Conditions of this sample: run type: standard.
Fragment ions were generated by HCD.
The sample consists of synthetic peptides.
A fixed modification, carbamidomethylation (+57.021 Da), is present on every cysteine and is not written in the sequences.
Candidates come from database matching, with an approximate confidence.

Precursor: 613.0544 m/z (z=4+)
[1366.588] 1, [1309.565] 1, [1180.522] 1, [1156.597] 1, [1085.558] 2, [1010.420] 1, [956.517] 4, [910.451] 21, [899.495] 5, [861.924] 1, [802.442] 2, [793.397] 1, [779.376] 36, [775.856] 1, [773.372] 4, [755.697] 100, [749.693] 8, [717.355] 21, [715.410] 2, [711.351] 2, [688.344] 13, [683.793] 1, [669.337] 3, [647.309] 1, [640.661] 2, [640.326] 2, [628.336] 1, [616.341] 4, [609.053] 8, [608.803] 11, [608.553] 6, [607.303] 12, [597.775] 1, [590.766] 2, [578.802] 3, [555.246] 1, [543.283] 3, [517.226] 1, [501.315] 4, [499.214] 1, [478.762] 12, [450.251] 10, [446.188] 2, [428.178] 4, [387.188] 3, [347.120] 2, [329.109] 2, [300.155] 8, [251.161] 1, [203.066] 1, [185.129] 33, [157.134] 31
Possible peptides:
#1 LADSGSVPHDSQVAEGPSVDTRPK [99%]
Formula: C102H165N31O39; Theoretical neutral mass: 2448.1881 Da; Precursor error: +0.2 ppm; Observed mass: 2448.188 Da; Order not fixed by the main ion series: D10-Q12, T21-K24
Matched peaks: y22+++ 755.697, y23+++ 779.376, b2 185.129, a2 157.134, y17++ 910.451, y21+++ 717.355, y20+++ 688.344, y9++ 478.762, y17+++ 607.303, precursor-NH3++++ 608.803, y8++ 450.251, b3 300.155, precursor-NH3++++ isotope 609.053, precursor-H2O++++ 608.553, y8 899.495, y9 956.517, y5 616.341, y4 501.315, y11++ 578.802, y10++ 543.283, y19+++ 669.337, b4 387.188, y18+++ isotope 640.661, y10 1085.558, y6 715.410, y7 802.442, internal DSGS 347.120, y18+++ 640.326, internal DS 203.066, y4++ 251.161, y15++ 793.397, b13++ 647.309, b12++ 597.775, b16++ 775.856, y12++ 628.336, y11 1156.597, y16++ 861.924